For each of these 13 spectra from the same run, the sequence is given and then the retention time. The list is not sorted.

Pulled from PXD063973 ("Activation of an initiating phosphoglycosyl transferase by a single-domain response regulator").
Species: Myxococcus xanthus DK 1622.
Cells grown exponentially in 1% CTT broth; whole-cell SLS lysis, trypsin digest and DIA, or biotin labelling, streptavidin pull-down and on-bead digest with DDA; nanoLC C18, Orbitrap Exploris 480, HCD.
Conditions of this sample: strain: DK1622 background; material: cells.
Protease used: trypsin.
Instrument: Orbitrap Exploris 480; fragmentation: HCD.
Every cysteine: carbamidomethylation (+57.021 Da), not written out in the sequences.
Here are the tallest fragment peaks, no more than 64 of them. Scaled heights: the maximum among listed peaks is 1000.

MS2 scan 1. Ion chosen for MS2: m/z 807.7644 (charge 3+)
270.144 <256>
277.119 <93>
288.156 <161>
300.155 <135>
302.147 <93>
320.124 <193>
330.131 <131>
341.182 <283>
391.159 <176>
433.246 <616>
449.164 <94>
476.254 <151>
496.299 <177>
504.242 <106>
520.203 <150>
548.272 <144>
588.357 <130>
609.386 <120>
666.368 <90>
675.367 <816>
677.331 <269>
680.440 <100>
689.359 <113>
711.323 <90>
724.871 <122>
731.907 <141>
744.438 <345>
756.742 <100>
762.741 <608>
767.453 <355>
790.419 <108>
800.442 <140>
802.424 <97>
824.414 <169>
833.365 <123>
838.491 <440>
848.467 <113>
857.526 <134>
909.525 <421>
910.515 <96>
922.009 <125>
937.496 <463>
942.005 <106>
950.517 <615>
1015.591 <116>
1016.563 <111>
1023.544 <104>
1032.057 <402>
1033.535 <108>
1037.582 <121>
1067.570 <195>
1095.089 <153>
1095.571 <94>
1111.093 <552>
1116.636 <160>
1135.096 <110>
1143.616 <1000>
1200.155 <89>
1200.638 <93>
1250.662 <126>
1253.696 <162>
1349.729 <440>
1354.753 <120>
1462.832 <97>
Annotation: 270.144 [b3-H2O], 288.156 [b3], 341.182 [b4-H2O], 504.242 [b5-H2O], 588.357 [y5], 744.438 [y7], 848.467 [y16(2+)], 857.526 [y8], 922.009 [y17(2+)], 942.005 [y18-NH3(2+)], 950.517 [y18(2+)], 1015.591 [y10], 1023.544 [y19-NH3(2+)], 1032.057 [y19(2+)], 1067.570 [y20(2+)], 1111.093 [y21(2+)], 1116.636 [y11], 1253.696 [y12], 1354.753 [y13]
Sequence: SLSAYGFEVLTHTSALGVSNLVR, 99%
Probably co-isolated: AIDGFEAELPPMTHFILPGGTQAASALHLAR (4+, m/z 808.67): 300.155 [b3], 496.299 [y4], 609.386 [y5], 767.453 [y7], 833.365 [b8], 838.491 [y8], 909.525 [y9], 1037.582 [y10], 1349.729 [y14]
Retention time: 38.0 min

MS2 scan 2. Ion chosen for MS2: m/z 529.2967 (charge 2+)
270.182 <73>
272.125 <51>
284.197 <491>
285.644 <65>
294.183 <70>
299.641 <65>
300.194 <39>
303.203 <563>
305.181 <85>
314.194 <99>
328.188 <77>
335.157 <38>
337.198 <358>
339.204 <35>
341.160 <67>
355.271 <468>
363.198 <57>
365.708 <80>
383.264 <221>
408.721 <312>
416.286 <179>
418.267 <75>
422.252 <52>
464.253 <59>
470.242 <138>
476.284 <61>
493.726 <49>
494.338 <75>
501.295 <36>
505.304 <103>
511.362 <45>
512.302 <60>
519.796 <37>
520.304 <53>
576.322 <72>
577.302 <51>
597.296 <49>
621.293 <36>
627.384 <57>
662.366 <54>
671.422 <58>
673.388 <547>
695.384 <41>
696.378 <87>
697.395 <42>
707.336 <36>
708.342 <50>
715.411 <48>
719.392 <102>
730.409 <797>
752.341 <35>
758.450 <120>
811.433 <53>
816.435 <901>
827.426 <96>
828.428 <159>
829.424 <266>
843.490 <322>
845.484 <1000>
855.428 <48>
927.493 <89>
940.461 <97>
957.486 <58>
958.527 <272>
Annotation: 300.194 [a3], 305.181 [y3], 328.188 [b3], 337.198 [y7(2+)], 339.204 [LGPA internal], 365.708 [y8(2+)], 418.267 [y4], 422.252 [y9(2+)], 464.253 [b5-H2O], 505.304 [y5], 673.388 [y7], 730.409 [y8], 843.490 [y9], 958.527 [y10]
Sequence: VDLGPASLTGK, 99%
Retention time: 22.1 min

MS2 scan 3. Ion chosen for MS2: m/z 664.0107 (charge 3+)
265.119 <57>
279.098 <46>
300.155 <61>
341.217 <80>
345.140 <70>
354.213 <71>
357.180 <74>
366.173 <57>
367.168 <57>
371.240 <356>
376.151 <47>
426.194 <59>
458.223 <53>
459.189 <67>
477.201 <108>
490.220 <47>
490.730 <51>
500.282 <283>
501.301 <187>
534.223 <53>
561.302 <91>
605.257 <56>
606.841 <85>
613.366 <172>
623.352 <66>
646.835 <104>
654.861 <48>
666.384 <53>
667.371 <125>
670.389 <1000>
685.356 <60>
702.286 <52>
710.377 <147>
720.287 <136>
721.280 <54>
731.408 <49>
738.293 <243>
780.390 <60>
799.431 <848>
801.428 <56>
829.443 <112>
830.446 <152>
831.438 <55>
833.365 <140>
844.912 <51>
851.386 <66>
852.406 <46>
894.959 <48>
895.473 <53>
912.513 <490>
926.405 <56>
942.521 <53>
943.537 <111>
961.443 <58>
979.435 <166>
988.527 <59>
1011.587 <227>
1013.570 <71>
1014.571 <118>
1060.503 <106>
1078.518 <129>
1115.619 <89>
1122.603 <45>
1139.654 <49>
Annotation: 265.119 [TY internal], 300.155 [ADI internal], 341.217 [IQV internal], 345.140 [TGAD internal], 354.213 [y3-NH3], 371.240 [y3], 376.151 [b3-H2O], 477.201 [b4-H2O], 500.282 [y4], 534.223 [b5-H2O], 605.257 [b6-H2O], 613.366 [y5], 670.389 [y6], 720.287 [b7-H2O], 738.293 [b7], 799.431 [y7], 833.365 [b8-H2O], 851.386 [b8], 912.513 [y8], 979.435 [b9], 1011.587 [y9], 1060.503 [b10-H2O]
Sequence: ETYTGADIQVLEGLEPVR, 99%
Retention time: 33.3 min

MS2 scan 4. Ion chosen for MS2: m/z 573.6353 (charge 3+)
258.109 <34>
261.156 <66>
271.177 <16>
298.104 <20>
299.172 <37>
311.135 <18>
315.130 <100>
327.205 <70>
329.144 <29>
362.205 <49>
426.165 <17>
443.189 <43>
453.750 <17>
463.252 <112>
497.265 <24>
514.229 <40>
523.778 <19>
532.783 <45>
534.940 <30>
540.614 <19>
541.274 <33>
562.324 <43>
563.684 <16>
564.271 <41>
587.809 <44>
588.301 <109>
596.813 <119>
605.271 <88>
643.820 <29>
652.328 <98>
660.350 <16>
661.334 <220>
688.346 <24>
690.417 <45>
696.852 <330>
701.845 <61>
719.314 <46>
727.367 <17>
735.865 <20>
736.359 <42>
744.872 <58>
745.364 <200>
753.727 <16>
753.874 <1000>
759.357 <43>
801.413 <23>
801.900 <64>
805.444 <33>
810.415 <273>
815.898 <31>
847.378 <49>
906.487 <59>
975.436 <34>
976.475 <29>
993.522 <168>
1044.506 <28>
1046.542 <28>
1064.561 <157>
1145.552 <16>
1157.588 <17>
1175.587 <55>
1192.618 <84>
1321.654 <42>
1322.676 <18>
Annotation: 258.109 [EQ internal], 261.156 [y2], 311.135 [AEQ-H2O internal], 315.130 [NAE internal], 327.205 [b3], 329.144 [AEQ internal], 362.205 [y3], 443.189 [NAEQ internal], 453.750 [y8(2+)], 463.252 [y4], 497.265 [y9(2+)], 523.778 [y10-H2O(2+)], 532.783 [y10(2+)], 540.614 [y15(3+)], 562.324 [y5], 587.809 [y11-H2O(2+)], 588.301 [y11-NH3(2+)], 596.813 [y11(2+)], 652.328 [y12-H2O(2+)], 661.334 [y12(2+)], 688.346 [y13-NH3(2+)], 690.417 [y6], 696.852 [y13(2+)], 744.872 [y14-H2O(2+)], 745.364 [y14-NH3(2+)], 753.874 [y14(2+)], 801.413 [y15-H2O(2+)], 801.900 [y15-NH3(2+)], 805.444 [y7], 810.415 [y15(2+)], 906.487 [y8], 993.522 [y9], 1046.542 [y10-H2O], 1064.561 [y10], 1157.588 [b11], 1175.587 [y11-NH3], 1192.618 [y11], 1321.654 [y12]
Sequence: VLNAEQASTDKVTTNK, 99%
Probably co-isolated: GLGAGANPEM(ox)GR (2+, m/z 573.27): 299.172 [b4], 541.274 [b7], 605.271 [y5], 719.314 [y6], 847.378 [y8], 975.436 [y10]
Retention time: 12.0 min

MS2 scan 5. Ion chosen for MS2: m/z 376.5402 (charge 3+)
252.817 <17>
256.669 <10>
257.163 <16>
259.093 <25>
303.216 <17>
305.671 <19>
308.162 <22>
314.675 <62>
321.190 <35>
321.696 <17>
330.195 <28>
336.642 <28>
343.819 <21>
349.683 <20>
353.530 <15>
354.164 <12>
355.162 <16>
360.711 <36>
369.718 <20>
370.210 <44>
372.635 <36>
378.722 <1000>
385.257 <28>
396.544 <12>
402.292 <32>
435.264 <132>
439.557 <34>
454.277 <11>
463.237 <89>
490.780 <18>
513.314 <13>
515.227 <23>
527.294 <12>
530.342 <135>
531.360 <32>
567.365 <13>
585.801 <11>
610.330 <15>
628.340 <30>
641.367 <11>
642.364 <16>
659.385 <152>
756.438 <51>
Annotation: 252.817 [y6(3+)], 257.163 [y4-NH3(2+)], 259.093 [b2], 303.216 [y2], 321.190 [y5-H2O(2+)], 330.195 [y5(2+)], 354.164 [b3-H2O], 355.162 [PEQ internal], 369.718 [y6-H2O(2+)], 370.210 [y6-NH3(2+)], 378.722 [y6(2+)], 385.257 [y3-NH3], 435.264 [y7(2+)], 490.780 [y8-H2O(2+)], 513.314 [y4-NH3], 530.342 [y4], 610.330 [PEQVR internal], 642.364 [y5-NH3], 659.385 [y5], 756.438 [y6]
Sequence: EELPEQVRK, 99%
Retention time: 11.6 min

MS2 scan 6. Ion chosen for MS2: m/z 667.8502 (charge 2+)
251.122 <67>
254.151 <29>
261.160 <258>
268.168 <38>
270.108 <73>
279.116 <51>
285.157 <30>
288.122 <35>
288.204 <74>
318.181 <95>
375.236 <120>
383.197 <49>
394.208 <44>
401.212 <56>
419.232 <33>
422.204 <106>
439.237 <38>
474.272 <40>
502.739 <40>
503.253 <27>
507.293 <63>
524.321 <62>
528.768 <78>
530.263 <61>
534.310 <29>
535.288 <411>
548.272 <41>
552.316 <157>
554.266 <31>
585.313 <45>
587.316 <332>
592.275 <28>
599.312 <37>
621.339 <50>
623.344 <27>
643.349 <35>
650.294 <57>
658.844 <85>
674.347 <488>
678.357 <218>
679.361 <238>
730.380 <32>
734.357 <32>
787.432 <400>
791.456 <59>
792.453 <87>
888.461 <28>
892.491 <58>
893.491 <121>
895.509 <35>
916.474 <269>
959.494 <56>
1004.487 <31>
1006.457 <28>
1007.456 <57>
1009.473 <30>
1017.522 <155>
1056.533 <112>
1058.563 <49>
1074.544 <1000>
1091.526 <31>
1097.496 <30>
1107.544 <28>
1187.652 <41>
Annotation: 261.160 [b2], 270.108 [GTE-H2O internal], 288.122 [GTE internal], 288.204 [y2], 318.181 [b3], 375.236 [y3], 419.232 [b4], 528.768 [y10-H2O(2+)], 530.263 [b5-H2O], 548.272 [b5], 585.313 [y11-H2O(2+)], 587.316 [y5], 643.349 [b6-H2O], 658.844 [precursor-H2O(2+)], 674.347 [y6], 730.380 [b7-H2O], 787.432 [y7], 916.474 [y8], 1017.522 [y9], 1056.533 [y10-H2O], 1074.544 [y10]
Sequence: FLGTELSPDSIR, 99%
Retention time: 26.7 min

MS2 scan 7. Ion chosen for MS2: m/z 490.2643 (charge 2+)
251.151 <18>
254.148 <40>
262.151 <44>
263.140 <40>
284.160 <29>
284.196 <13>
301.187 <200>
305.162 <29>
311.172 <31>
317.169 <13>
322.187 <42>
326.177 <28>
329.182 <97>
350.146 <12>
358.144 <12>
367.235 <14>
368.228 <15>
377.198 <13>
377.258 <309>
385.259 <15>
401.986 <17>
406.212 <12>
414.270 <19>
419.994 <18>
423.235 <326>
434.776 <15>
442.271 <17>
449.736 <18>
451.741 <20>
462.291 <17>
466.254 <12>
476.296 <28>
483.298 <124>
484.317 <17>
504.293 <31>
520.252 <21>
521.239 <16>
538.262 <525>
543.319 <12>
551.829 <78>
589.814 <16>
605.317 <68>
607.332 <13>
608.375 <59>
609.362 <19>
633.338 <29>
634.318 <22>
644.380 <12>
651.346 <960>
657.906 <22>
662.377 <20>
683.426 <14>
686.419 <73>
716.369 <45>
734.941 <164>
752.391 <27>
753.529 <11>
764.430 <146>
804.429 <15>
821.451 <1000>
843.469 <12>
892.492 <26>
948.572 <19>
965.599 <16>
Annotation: 284.196 [GLL internal], 301.187 [a4], 305.162 [y2-NH3], 311.172 [b4-H2O], 317.169 [y5-H2O(2+)], 322.187 [y2], 326.177 [y5(2+)], 329.182 [b4], 406.212 [y3-NH3], 414.270 [a5], 423.235 [y3], 442.271 [b5], 520.252 [y4-H2O], 521.239 [y4-NH3], 538.262 [y4], 633.338 [y5-H2O], 634.318 [y5-NH3], 651.346 [y5], 764.430 [y6], 804.429 [y7-NH3], 821.451 [y7], 892.492 [y8]
Sequence: SAGLLDTFR, 99%
Retention time: 26.1 min

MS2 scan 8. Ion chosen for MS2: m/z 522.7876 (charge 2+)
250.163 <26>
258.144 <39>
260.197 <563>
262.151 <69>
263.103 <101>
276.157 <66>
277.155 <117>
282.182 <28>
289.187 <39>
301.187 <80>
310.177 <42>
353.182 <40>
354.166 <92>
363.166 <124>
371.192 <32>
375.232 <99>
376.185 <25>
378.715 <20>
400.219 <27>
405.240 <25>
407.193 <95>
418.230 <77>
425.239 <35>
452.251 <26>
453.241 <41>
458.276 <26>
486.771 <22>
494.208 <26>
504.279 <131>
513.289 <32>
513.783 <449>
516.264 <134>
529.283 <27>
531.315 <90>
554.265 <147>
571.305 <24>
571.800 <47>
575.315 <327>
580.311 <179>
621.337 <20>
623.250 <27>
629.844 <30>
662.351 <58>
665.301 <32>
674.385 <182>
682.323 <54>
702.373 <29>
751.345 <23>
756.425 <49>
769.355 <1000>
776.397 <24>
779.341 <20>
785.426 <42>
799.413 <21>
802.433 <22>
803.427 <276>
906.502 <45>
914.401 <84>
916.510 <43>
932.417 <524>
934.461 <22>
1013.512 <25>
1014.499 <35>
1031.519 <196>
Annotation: 262.151 [y2], 353.182 [b3-H2O], 354.166 [b3-NH3], 371.192 [b3], 375.232 [y3], 452.251 [b4-H2O], 453.241 [b4-NH3], 504.279 [y4], 513.783 [precursor-H2O(2+)], 575.315 [y5], 674.385 [y6], 803.427 [y7], 916.510 [y8]
Sequence: QLEVAEISR, 99%
Probably co-isolated: IYSQFMEK (2+, m/z 523.25): 276.157 [y2], 277.155 [b2], 554.265 [y4], 682.323 [y5], 769.355 [y6], 932.417 [y7]
Retention time: 19.3 min

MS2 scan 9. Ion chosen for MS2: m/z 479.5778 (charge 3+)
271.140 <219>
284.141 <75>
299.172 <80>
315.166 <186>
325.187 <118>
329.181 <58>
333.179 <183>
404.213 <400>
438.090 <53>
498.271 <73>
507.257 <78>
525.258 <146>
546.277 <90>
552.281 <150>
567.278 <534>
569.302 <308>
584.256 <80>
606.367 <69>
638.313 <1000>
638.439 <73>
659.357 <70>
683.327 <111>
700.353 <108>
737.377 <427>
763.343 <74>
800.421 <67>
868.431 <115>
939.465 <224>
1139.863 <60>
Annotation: 271.140 [b3], 284.141 [y5(2+)], 299.172 [VQA internal], 315.166 [y3-H2O], 333.179 [y3], 404.213 [y4], 498.271 [b5], 525.258 [y10-H2O(2+)], 552.281 [b6-NH3], 567.278 [y5], 569.302 [b6], 638.313 [y6], 683.327 [b7-NH3], 700.353 [b7], 737.377 [y7], 868.431 [y8], 939.465 [y9]
Sequence: GNVVQAMVAYAEGK, 99%
Retention time: 34.7 min

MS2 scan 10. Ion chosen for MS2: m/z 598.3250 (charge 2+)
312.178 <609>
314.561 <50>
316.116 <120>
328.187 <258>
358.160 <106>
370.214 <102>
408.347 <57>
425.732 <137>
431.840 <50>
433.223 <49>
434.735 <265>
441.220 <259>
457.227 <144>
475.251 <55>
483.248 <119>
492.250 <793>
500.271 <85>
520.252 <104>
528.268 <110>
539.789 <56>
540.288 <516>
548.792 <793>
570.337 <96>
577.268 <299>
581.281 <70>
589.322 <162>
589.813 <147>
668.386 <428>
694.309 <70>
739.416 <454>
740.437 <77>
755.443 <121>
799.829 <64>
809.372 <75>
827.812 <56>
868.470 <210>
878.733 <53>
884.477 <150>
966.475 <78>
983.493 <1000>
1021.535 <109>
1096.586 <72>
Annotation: 312.178 [y2], 316.116 [DEA internal], 328.187 [b3], 358.160 [LDE internal], 370.214 [y6(2+)], 425.732 [y7-H2O(2+)], 434.735 [y7(2+)], 441.220 [y3], 457.227 [b4], 483.248 [y8-H2O(2+)], 492.250 [y8(2+)], 500.271 [a5], 528.268 [b5], 539.789 [y9-H2O(2+)], 540.288 [y4], 548.792 [y9(2+)], 589.322 [precursor-H2O(2+)], 589.813 [precursor-NH3(2+)], 668.386 [y5], 739.416 [y6], 755.443 [b7], 868.470 [y7], 884.477 [b8], 966.475 [y8-NH3], 983.493 [y8], 1021.535 [b9], 1096.586 [y9]
Sequence: VLDEAKVEHR, 99%
Retention time: 8.5 min

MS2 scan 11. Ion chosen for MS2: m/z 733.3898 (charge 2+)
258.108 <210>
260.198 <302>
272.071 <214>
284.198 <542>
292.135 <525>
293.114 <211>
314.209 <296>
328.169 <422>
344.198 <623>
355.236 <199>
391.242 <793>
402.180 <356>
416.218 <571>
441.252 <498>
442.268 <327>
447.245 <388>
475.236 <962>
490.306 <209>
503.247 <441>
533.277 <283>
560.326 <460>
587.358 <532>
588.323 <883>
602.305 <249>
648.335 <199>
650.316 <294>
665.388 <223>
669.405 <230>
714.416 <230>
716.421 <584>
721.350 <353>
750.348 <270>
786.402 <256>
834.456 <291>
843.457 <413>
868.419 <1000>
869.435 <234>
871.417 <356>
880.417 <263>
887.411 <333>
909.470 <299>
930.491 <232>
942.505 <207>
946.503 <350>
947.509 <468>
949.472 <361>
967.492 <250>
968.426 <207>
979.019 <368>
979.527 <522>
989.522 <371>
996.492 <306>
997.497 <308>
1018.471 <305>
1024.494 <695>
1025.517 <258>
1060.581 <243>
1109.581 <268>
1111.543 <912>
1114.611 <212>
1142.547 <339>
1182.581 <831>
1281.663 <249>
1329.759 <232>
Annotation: 284.198 [b3], 355.236 [b4], 416.218 [y4], 442.268 [b5], 475.236 [y9-H2O(2+)], 503.247 [y5], 650.316 [y6], 721.350 [y7], 868.419 [y8], 949.472 [y9-H2O], 967.492 [y9], 1111.543 [y11], 1182.581 [y12], 1281.663 [y13]
Sequence: LAVASGVFAFSPDGK, 99%
Retention time: 31.0 min

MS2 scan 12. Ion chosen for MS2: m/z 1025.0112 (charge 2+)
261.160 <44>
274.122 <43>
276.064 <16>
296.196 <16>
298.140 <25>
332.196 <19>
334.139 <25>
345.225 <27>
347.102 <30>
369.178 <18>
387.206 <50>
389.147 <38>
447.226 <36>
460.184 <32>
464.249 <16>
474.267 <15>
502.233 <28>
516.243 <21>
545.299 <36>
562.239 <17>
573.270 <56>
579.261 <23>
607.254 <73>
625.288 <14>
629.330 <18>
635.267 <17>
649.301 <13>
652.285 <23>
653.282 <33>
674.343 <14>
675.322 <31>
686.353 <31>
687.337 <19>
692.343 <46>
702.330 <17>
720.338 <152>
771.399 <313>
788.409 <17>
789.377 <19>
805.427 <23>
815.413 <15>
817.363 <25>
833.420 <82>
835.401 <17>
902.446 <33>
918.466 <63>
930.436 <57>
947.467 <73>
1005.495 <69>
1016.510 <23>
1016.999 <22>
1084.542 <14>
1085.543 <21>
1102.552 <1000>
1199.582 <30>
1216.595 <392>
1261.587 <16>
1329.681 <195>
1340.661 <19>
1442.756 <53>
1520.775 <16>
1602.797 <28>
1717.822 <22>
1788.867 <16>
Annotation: 261.160 [b2], 274.122 [CL internal], 276.064 [DC internal], 298.140 [PEA internal], 332.196 [b3], 334.139 [FAD internal], 345.225 [y3], 347.102 [ADC internal], 387.206 [CLL internal], 389.147 [DCL internal], 447.226 [b4], 460.184 [ADCL internal], 474.267 [y4], 502.233 [DCLL internal], 545.299 [y5], 579.261 [a5], 607.254 [b5], 674.343 [y6], 692.343 [a6], 702.330 [b6-H2O], 720.338 [b6], 771.399 [y7], 805.427 [a7], 815.413 [b7-H2O], 833.420 [b7], 918.466 [y8], 930.436 [b8-NH3], 947.467 [b8], 1005.495 [y9], 1084.542 [y10-H2O], 1102.552 [y10], 1199.582 [y11-NH3], 1216.595 [y11], 1261.587 [b11-NH3], 1329.681 [y12], 1442.756 [y13], 1602.797 [y14], 1717.822 [y15], 1788.867 [y16]
Sequence: LFADCLLNPSFPEAEVAR, 99%
Retention time: 35.4 min

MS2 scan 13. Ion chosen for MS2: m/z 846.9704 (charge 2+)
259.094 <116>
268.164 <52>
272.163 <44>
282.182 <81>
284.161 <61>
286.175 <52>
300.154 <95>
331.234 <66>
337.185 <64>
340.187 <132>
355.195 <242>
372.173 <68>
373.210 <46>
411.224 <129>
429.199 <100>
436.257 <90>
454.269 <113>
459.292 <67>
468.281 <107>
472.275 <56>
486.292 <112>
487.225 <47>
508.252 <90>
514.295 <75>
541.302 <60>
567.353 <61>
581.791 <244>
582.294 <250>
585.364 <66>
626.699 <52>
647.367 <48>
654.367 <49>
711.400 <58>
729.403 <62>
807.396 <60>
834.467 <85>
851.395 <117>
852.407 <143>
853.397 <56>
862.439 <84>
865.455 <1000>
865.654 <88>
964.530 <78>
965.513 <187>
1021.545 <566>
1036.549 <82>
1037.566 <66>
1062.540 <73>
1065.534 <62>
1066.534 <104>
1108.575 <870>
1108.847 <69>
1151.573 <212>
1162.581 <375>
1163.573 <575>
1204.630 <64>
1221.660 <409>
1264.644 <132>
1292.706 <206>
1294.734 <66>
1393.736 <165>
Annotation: 268.164 [LTA-H2O internal], 282.182 [b3-H2O], 286.175 [LTA internal], 373.210 [SLTA internal], 454.269 [b5-H2O], 472.275 [b5], 508.252 [y4], 567.353 [b6-H2O], 585.364 [b6], 711.400 [b8-H2O], 729.403 [b8], 865.455 [y7], 964.530 [y8], 1021.545 [y9], 1108.575 [y10], 1204.630 [y11-NH3], 1221.660 [y11], 1292.706 [y12], 1393.736 [y13]
Sequence: VSLTALSGVPFIAFDR, 99%
Probably co-isolated: GLEELDAMDFLQLAK (2+, m/z 846.93): 300.154 [b3], 331.234 [y3], 429.199 [b4], 459.292 [y4], 834.467 [y7], 965.513 [y8], 1036.549 [y9], 1151.573 [y10]
Retention time: 40.8 min